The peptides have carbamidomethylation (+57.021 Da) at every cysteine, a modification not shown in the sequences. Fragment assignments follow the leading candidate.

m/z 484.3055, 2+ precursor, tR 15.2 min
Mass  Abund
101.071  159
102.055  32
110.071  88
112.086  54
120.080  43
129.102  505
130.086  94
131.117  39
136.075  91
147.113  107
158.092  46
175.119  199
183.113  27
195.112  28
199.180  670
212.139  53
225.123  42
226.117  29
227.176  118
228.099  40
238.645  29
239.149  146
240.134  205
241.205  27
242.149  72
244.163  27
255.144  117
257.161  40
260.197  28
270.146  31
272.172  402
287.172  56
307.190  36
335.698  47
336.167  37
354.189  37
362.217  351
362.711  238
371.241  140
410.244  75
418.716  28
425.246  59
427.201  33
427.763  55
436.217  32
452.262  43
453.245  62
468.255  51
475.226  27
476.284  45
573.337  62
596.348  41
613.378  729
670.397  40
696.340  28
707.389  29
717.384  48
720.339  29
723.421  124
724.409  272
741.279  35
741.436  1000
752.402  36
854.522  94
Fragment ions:
immonium Q 101.071
immonium R-17 112.086
y1-17 158.092
y1 175.119
a2 199.180
b2 227.176
int(IQ) 242.149
y2-17 255.144
int(QK) 257.161
y2 272.172
y5^2+ 307.190
y6-17^2+ 362.711
y3 371.241
y7^2+ 427.763
y4-17 468.255
y5-17 596.348
y5 613.378
y6-17 724.409
y6 741.436
y7 854.522
Ranking:
1. LIQKNVPR (secure)
Modifications: none; Explained intensity: 60%; Cleavages seen: 6 of 7; Neutral mass: 966.596 Da

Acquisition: Recorded for this sample: run type: standard. MS2 fragmentation method: HCD. The sample consists of synthetic peptides.